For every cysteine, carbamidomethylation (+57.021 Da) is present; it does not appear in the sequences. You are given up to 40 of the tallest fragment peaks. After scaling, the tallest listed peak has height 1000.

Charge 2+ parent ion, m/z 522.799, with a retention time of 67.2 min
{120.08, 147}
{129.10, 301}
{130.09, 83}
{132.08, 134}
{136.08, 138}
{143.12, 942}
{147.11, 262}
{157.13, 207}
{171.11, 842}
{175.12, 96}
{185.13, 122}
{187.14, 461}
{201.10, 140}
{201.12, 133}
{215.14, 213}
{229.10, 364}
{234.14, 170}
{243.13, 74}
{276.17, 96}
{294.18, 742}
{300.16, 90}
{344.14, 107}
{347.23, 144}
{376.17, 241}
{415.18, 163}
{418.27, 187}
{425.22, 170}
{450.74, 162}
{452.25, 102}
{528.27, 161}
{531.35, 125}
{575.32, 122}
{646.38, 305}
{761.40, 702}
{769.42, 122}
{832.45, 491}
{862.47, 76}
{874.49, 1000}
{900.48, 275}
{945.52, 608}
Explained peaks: y1+ +K = 147.11; y2+ +S = 234.14; y3+ +L = 347.23; y4+ +A = 418.27; y5+ +I = 531.35; y6+ +D = 646.38; y7+ +D = 761.40; y8+ +L = 874.49; y9+ +A = 945.52; b2+ +VA = 171.11; y1-H2O+ = 129.10; y1-NH3+ = 130.09; a2+ = 143.12; internal AL-CO = 157.13; internal AL = 185.13; internal LS = 201.12; internal ALD = 300.16; internal LDD = 344.14; internal ALDD = 415.18
Interpretation: VALDDIALSK 0.99
Chemical formula: C46H81N11O16
Calculated monoisotopic mass: 1043.5863 Da
Explained intensity: 59%
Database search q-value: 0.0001
Observed mass: 1043.583 Da

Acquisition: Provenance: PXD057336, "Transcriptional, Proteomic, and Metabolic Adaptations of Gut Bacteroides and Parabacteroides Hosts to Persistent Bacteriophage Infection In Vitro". Peptides were produced with trypsin as the protease. Spectra from Orbitrap Exploris 480, fragmentation method HCD.